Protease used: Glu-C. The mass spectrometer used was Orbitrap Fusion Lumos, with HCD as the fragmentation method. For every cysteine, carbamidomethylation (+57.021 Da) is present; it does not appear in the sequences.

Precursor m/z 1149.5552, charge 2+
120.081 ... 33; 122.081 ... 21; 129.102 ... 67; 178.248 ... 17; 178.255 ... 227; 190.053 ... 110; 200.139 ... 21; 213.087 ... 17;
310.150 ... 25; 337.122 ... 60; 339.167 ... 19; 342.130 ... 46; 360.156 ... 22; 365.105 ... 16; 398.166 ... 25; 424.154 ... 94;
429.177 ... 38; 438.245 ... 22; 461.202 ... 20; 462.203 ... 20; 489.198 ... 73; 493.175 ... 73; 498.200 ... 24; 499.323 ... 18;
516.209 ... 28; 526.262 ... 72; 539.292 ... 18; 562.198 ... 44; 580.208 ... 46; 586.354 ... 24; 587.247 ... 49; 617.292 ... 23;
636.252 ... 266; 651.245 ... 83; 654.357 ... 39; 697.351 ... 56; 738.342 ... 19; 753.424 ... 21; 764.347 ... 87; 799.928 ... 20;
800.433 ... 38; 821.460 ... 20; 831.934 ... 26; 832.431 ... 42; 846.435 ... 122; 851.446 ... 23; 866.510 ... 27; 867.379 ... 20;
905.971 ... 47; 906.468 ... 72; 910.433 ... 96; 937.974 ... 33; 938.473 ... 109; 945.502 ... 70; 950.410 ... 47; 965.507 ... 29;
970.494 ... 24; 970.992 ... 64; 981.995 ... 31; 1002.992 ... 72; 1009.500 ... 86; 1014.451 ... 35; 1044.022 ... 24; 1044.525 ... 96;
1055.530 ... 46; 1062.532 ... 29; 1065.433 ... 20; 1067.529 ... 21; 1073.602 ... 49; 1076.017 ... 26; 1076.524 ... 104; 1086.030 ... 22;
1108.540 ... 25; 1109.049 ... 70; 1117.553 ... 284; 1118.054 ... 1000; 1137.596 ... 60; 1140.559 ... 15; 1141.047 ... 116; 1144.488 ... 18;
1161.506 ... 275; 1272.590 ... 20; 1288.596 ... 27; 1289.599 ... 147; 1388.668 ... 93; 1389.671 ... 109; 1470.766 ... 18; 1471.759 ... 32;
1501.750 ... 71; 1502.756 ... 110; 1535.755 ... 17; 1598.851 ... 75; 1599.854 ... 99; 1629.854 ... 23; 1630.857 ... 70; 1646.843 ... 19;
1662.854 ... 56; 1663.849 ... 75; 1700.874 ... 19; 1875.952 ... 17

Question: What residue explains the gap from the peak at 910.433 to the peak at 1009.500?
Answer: gap=99.067; residue=valine (V); residue mass=99.068

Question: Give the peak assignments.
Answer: 636.25 [y5] | 764.35 [y6] | 950.41 [y8] | 1161.51 [y10] | 1289.60 [y11] | 1388.67 [y12] | 1501.75 [y13] | 1629.85 [y14] | 1700.87 [y15] | 190.05 [b1] | 337.12 [b2] | 424.15 [b3] | 910.43 [b8] | 1009.50 [b9] | 1137.60 [b10] | 1662.85 [b15] | 831.93 [b15++] | 937.97 [b17++] | 1076.02 [b19++] | 1144.49 [y10-NH3] | 360.16 [b3-CH4SO] | 493.18 [b4-H2O] | 580.21 [b5-H2O] | 651.25 [b6-H2O] | 846.44 [b8-CH4SO] | 945.50 [b9-CH4SO] | 1073.60 [b10-CH4SO] | 1470.77 [b14-CH4SO] | 1598.85 [b15-CH4SO] | 1117.55 [precursor-CH4SO++] | 1141.05 [precursor-NH3++] | 342.13 [internal PDE] | 398.17 [internal PNGE] | 489.20 [internal PDEF] | 526.26 [internal PNGEK] | 120.08 [immonium F] | 832.43 [b15++ isotope] | 1389.67 [y12 isotope] | 1502.76 [y13 isotope] | 1599.85 [b15-CH4SO isotope] | 1663.85 [b15 isotope]

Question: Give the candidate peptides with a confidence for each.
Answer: (ac)-M(ox)FSSSAKIVKPNGEKPDEFE, 99%

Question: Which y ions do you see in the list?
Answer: y5, y6, y8, y10, y11, y12, y13, y14 and y15.